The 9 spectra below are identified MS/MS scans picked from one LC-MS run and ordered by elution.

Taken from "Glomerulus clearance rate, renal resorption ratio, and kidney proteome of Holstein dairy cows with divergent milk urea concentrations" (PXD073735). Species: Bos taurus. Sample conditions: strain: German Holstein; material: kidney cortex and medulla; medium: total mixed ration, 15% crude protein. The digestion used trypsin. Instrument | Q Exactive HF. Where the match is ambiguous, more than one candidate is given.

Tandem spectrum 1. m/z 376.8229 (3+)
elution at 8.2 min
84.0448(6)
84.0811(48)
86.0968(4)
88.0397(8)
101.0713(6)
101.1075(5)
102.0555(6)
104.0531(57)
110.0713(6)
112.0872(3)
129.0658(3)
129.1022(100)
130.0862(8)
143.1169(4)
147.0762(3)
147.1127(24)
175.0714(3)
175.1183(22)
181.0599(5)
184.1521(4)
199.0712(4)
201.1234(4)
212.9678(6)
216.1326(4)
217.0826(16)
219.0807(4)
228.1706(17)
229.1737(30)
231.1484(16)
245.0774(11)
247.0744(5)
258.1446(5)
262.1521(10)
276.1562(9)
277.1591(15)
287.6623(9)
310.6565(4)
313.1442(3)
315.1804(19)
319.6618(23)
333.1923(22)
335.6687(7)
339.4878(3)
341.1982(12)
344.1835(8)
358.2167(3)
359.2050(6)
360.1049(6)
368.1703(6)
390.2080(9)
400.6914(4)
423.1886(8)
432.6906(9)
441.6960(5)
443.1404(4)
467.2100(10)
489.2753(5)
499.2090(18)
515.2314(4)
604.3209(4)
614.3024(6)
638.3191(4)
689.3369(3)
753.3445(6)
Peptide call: MDEDSKM(+15.99)EK, 99%
Modified residues: oxidation on M7
Theoretical neutral mass: 1127.4475 Da
Mass error: -0.5 ppm
Explained intensity: 55%
Bonds covered: 7 of 8
Source protein: Short/branched chain specific acyl-CoA dehydrogenase, mitochondrial (ACADSB, Q5EAD4)
Order not fixed by the main ion series: S5-K6
Annotation: 84.0448 -> imm(E-H2O); 84.0811 -> imm(K-NH3); 88.0397 -> imm(D); 101.1075 -> imm(K); 102.0555 -> imm(E); 104.0531 -> imm(M); 129.1022 -> y1-H2O; 130.0862 -> y1-NH3; 147.1127 -> y1; 219.0807 -> a2; 247.0744 -> b2; 258.1446 -> y2-H2O; 276.1562 -> y2; 287.6623 -> y5-CH4SO^2; 310.6565 -> y5-H2O^2; 319.6618 -> y5^2; 360.1049 -> int DED; 368.1703 -> y6-H2O^2; 423.1886 -> y3; 432.6906 -> y7-H2O^2; 441.6960 -> y7^2; 467.2100 -> y8-CH4SO^2; 499.2090 -> y8^2; 638.3191 -> y5; 753.3445 -> y6

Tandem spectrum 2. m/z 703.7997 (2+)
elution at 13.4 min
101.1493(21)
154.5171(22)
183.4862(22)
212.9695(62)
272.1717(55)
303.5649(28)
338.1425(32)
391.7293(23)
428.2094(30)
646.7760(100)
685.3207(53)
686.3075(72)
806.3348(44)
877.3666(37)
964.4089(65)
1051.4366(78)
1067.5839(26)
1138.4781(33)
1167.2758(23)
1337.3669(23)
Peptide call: GGPGSSSAC(+71.04)SGSEPR, 99%
Modified residues: propionamide on C9
Theoretical neutral mass: 1405.5892 Da
Mass error: -3.1 ppm
Explained intensity: 52%
Bonds covered: 7 of 14
Source protein: Store-operated calcium entry-associated regulatory factor (SARAF, Q08E24)
Order not fixed by the main ion series: P3-G4, C9-E13, P14-R15
Annotation: 272.1717 -> y2; 338.1425 -> b5-H2O; 646.7760 -> y13^2; 806.3348 -> y7; 877.3666 -> y8; 964.4089 -> y9; 1051.4366 -> y10; 1138.4781 -> y11

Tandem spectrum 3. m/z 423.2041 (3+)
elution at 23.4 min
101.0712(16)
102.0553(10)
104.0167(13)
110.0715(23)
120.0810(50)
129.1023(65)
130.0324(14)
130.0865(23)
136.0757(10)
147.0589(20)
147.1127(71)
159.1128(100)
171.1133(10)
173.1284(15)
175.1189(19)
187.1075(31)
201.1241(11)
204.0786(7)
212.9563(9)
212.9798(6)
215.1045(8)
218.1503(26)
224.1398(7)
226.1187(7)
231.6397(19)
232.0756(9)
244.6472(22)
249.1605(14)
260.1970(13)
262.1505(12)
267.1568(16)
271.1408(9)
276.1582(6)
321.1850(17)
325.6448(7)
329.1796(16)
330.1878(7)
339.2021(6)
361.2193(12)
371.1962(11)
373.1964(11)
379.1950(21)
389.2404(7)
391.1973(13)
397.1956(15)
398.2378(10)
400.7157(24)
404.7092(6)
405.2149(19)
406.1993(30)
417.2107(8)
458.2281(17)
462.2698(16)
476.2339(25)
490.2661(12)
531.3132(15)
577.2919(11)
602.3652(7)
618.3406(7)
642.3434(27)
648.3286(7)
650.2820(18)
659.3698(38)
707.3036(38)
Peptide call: FKDVAGC(+71.04)EEAK, 99%
Modified residues: propionamide on C7
Theoretical neutral mass: 1266.5914 Da
Mass error: -0.8 ppm
Explained intensity: 36%
Bonds covered: 7 of 10
Source protein: Mitochondrial inner membrane m-AAA protease component AFG3L2 (AFG3L2, Q2KJI7)
Order not fixed by the main ion series: F1-D3
Annotation: 102.0553 -> imm(E); 120.0810 -> imm(F); 129.1023 -> y1-H2O; 130.0865 -> y1-NH3; 147.1127 -> y1; 201.1241 -> y2-NH3; 218.1503 -> y2; 325.6448 -> y5^2; 329.1796 -> y3-H2O; 391.1973 -> b3; 458.2281 -> y4-H2O; 462.2698 -> a4; 476.2339 -> y4; 490.2661 -> b4; 650.2820 -> y5; 707.3036 -> y6

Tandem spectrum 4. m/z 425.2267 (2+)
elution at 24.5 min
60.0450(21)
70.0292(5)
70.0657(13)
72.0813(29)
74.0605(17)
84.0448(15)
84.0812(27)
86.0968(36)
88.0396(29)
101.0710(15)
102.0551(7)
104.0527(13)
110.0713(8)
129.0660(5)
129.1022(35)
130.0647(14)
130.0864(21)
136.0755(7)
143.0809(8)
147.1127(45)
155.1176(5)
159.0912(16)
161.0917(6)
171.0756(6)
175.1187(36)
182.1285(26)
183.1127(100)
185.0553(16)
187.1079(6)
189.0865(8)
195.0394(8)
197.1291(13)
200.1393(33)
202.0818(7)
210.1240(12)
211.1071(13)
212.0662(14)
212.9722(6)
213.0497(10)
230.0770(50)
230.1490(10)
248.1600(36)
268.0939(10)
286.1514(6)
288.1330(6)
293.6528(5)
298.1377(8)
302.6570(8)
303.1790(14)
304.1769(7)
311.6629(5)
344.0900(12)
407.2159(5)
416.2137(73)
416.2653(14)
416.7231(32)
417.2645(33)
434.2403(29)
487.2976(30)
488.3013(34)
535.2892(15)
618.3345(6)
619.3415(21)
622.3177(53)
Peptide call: QVSTWTK, 99%
Modified residues: none
Theoretical neutral mass: 848.4392 Da
Mass error: -0.4 ppm
Explained intensity: 43%
Bonds covered: 5 of 6
Source protein: Acyl-CoA dehydrogenase family member 11 (ACAD11, Q0P5G8)
Order not fixed by the main ion series: Q1-V2
Annotation: 60.0450 -> imm(S); 72.0813 -> imm(V); 74.0605 -> imm(T); 84.0448 -> imm(Q-NH3); 84.0812 -> imm(K-NH3); 101.0710 -> a1; 129.1022 -> y1-H2O; 130.0864 -> y1-NH3; 147.1127 -> y1; 159.0912 -> imm(W); 200.1393 -> a2; 210.1240 -> b2-H2O; 211.1071 -> b2-NH3; 230.1490 -> y2-H2O; 248.1600 -> y2; 298.1377 -> b3-NH3; 302.6570 -> y5-H2O^2; 311.6629 -> y5^2; 416.2137 -> b4; 434.2403 -> y3; 535.2892 -> y4; 622.3177 -> y5

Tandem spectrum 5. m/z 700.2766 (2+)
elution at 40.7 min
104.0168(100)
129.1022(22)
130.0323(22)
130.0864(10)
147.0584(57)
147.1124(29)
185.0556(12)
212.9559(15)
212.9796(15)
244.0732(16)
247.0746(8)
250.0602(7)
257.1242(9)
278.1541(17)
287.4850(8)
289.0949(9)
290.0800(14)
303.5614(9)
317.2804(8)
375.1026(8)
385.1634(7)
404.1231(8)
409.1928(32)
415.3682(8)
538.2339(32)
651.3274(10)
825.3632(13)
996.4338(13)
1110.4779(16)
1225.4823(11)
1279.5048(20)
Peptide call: C(+71.04)DNGNC(+71.04)IEMMK, 99%
Modified residues: propionamide on C1 and propionamide on C6
Theoretical neutral mass: 1398.5400 Da
Mass error: -1.0 ppm
Explained intensity: 52%
Bonds covered: 9 of 10
Source protein: Low-density lipoprotein receptor-related protein 2 (LRP2, F1N6H1)
Order not fixed by the main ion series: G4-N5
Annotation: 129.1022 -> y1-H2O; 130.0864 -> y1-NH3; 147.0584 -> a1; 147.1124 -> y1; 278.1541 -> y2; 289.0949 -> int NC(+71.04); 290.0800 -> b2; 404.1231 -> b3; 409.1928 -> y3; 538.2339 -> y4; 651.3274 -> y5; 825.3632 -> y6; 996.4338 -> y8; 1110.4779 -> y9; 1225.4823 -> y10

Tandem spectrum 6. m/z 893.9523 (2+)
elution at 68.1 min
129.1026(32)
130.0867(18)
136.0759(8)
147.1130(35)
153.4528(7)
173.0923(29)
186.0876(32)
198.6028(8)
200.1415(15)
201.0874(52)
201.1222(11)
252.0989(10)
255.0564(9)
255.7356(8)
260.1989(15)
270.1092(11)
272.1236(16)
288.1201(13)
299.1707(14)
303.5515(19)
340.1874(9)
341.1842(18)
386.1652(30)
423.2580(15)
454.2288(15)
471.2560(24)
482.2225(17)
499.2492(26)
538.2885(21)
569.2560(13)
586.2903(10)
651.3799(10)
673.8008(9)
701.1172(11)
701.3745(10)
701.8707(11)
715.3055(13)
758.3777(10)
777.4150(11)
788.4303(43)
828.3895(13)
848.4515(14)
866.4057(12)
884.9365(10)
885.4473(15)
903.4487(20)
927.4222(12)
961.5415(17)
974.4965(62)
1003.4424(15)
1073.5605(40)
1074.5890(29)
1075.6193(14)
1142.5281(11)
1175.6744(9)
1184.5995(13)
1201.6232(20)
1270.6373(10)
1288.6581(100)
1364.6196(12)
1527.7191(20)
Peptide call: AEANLSQVADHLDYIK, 99%
Modified residues: none
Theoretical neutral mass: 1785.8897 Da
Mass error: +0.2 ppm
Explained intensity: 70%
Bonds covered: 14 of 15
Source protein: Dipeptidase 1 (DPEP1, Q3SZM7)
Order not fixed by the main ion series: A1-E2
Annotation: 129.1026 -> y1-H2O; 130.0867 -> y1-NH3; 136.0759 -> imm(Y); 147.1130 -> y1; 173.0923 -> a2; 186.0876 -> int AN; 201.0874 -> b2; 201.1222 -> int LS; 260.1989 -> y2; 272.1236 -> b3; 299.1707 -> int ANL; 386.1652 -> b4; 423.2580 -> y3; 471.2560 -> a5; 482.2225 -> b5-NH3; 499.2492 -> b5; 538.2885 -> y4; 569.2560 -> b6-NH3; 586.2903 -> b6; 651.3799 -> y5; 701.3745 -> y12^2; 701.8707 -> y12^2 13C; 788.4303 -> y6; 884.9365 -> precursor-H2O^2; 885.4473 -> precursor-NH3^2; 903.4487 -> y7; 974.4965 -> y8; 1073.5605 -> y9; 1184.5995 -> y10-NH3; 1201.6232 -> y10; 1270.6373 -> y11-H2O; 1288.6581 -> y11; 1364.6196 -> b13; 1527.7191 -> b14

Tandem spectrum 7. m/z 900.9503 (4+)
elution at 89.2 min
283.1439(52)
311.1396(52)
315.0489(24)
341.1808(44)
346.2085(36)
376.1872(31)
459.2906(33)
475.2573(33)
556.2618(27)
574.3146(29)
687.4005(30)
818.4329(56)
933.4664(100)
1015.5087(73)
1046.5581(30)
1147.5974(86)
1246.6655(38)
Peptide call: YFVSSGSVTVNADSSVQLLAEEAVTLDMLDLGAAK, 90%
Modified residues: none
Theoretical neutral mass: 3599.7917 Da
Mass error: -5.4 ppm
Explained intensity: 70%
Bonds covered: 10 of 34
Source protein: ATP synthase F(1) complex subunit delta, mitochondrial (ATP5F1D, P05630)
Order not fixed by the main ion series: Y1-F2, V3-A23, G32-K35
Annotation: 283.1439 -> a2; 311.1396 -> b2; 346.2085 -> y4; 459.2906 -> y5; 574.3146 -> y6; 687.4005 -> y7; 818.4329 -> y8; 933.4664 -> y9; 1046.5581 -> y10; 1147.5974 -> y11; 1246.6655 -> y12

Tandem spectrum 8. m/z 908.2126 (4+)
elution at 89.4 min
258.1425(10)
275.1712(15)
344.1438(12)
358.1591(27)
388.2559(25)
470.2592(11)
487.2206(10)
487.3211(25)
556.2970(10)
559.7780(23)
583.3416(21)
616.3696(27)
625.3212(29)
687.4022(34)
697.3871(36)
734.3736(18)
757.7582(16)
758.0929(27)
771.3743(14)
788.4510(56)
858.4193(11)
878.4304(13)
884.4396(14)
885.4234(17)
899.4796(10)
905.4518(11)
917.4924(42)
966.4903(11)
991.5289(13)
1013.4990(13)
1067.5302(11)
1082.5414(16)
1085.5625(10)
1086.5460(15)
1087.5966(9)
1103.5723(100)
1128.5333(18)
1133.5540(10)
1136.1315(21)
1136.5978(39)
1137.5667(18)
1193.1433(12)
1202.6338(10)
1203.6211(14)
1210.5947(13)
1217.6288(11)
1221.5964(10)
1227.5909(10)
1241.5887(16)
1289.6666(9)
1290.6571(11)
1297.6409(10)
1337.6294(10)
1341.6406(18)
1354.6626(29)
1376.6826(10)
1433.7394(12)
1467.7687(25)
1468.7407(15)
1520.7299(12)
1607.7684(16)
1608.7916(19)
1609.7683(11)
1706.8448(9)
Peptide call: LIEGAVNPGDTC(+71.04)LIIEDVVSSGSSVWETAEVLQK, 99%
Modified residues: propionamide on C12
Theoretical neutral mass: 3628.8182 Da
Mass error: +0.8 ppm
Explained intensity: 56%
Bonds covered: 22 of 33
Source protein: Uridine 5'-monophosphate synthase (UMPS, P31754)
Order not fixed by the main ion series: L1-V6, P8-D10, I15-V18, Q33-K34
Annotation: 258.1425 -> y2-NH3; 275.1712 -> y2; 344.1438 -> int EDV; 358.1591 -> int IED; 388.2559 -> y3; 470.2592 -> int EVLQ; 487.3211 -> y4; 583.3416 -> b6; 616.3696 -> y5; 687.4022 -> y6; 697.3871 -> b7; 788.4510 -> y7; 899.4796 -> y8-H2O; 917.4924 -> y8; 966.4903 -> b10; 1067.5302 -> b11; 1085.5625 -> y9-H2O; 1086.5460 -> y9-NH3; 1103.5723 -> y9; 1202.6338 -> y10; 1241.5887 -> b12; 1289.6666 -> y11; 1337.6294 -> b13-NH3; 1354.6626 -> b13; 1376.6826 -> y12; 1433.7394 -> y13; 1467.7687 -> b14; 1520.7299 -> y14; 1607.7684 -> y15; 1706.8448 -> y16

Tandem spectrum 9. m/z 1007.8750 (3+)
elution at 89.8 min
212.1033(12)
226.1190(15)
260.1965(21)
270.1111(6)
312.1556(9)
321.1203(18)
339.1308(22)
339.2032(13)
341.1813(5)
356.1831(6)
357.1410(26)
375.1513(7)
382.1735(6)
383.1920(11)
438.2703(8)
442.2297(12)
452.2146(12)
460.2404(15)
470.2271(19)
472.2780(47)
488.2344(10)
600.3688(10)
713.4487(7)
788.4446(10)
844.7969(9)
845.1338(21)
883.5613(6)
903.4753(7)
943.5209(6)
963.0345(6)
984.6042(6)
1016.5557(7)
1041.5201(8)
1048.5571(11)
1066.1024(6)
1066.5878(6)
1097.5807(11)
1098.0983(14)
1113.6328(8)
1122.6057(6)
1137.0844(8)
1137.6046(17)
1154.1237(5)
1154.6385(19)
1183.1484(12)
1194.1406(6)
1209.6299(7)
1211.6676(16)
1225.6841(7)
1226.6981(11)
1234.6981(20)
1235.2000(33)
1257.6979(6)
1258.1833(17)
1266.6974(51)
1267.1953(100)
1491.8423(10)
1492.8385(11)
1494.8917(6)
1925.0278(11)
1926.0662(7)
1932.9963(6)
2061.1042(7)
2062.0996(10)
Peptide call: NPSTSLGPTLEPEEVVNKLIDGILTEQK, 90%
Modified residues: none
Theoretical neutral mass: 3020.5918 Da
Mass error: +3.8 ppm
Explained intensity: 13%
Bonds covered: 7 of 27
Source protein: Estradiol 17-beta-dehydrogenase 11 (HSD17B11, Q2KIS5)
Order not fixed by the main ion series: N1-P2, S3-L6, P8-E11, P12-L19, G22-K28
Annotation: 212.1033 -> b2; 382.1735 -> b4-H2O; 488.2344 -> y4-NH3; 788.4446 -> y7; 903.4753 -> y8; 963.0345 -> y17^2; 1016.5557 -> y9; 1137.0844 -> b22-H2O^2; 1183.1484 -> y21^2; 1194.1406 -> b23-NH3^2; 1211.6676 -> y22^2; 1925.0278 -> y17